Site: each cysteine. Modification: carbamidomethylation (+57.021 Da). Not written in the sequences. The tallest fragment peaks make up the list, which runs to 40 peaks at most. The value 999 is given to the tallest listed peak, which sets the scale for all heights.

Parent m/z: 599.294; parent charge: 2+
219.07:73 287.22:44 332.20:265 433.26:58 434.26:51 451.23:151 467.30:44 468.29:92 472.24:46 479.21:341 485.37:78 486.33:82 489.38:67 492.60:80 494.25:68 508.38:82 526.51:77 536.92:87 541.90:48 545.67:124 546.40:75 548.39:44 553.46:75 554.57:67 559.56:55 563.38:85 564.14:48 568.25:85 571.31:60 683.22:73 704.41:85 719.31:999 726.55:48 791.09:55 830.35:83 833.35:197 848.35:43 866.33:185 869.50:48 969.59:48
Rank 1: AFIFPQESSTA - secure, 99%
Modifications: none; Theoretical neutral mass: 1196.5714 Da; Explained intensity: 56%; Precursor neutral mass: 1196.573 Da; Peptide ends: one end was not made by the enzyme
What each peak is:
b2 219.07
b3 332.20
a4 451.23
b4 479.21
y5 494.25
a5 548.39
b6 704.41
y7 719.31
b7 833.35
y8-H2O 848.35
y8 866.33

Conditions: Conditions of this sample: organism: Mus musculus gut microbiota; material: stool; treatment: 15N-labelled diet; mixture: labelled sample plus unlabelled day 0 reference. The protease used was trypsin. Peptides were fragmented with CID and the spectra were recorded on LTQ Orbitrap Elite. Low-resolution MS/MS; allow 0.5 m/z on fragment masses.